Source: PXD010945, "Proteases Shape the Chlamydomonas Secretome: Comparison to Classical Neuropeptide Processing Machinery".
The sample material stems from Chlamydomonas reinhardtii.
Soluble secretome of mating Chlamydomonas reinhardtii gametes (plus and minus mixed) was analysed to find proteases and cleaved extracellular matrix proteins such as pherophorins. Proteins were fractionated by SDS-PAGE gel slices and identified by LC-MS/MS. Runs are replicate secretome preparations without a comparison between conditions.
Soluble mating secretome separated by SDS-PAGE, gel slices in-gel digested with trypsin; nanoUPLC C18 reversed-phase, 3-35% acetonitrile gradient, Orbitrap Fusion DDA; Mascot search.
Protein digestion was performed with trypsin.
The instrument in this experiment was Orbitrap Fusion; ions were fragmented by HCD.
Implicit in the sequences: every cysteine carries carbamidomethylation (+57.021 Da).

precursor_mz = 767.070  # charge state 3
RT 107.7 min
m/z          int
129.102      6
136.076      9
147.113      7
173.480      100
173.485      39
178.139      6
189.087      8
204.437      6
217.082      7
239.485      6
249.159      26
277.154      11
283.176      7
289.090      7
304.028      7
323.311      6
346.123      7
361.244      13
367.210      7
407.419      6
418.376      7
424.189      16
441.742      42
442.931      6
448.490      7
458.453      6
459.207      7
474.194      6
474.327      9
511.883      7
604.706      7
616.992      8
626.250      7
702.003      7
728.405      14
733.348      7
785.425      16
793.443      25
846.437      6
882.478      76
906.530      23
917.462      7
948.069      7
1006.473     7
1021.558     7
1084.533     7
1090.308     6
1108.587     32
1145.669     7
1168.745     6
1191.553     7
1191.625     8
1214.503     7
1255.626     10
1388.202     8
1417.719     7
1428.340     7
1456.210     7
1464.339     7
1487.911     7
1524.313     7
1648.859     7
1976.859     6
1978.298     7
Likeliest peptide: SEEIFKEAQELLPGGVNSPVR [fairly high, 90%]
Modifications: none | Theoretical neutral mass: 2298.1856 Da | Intensity explained: 24% | Bonds covered: 7 of 20 | Neutral mass: 2298.188 Da | Residues whose order the peaks leave open: S1-E2, F5-E10, G15-R21
Matched peaks: a2 at 189.087, b2 at 217.082, b3 at 346.123, y9++ at 441.742, b4 at 459.207, y7 at 728.405, y8 at 785.425, y9 at 882.478, b10 at 1191.553, b12 at 1417.719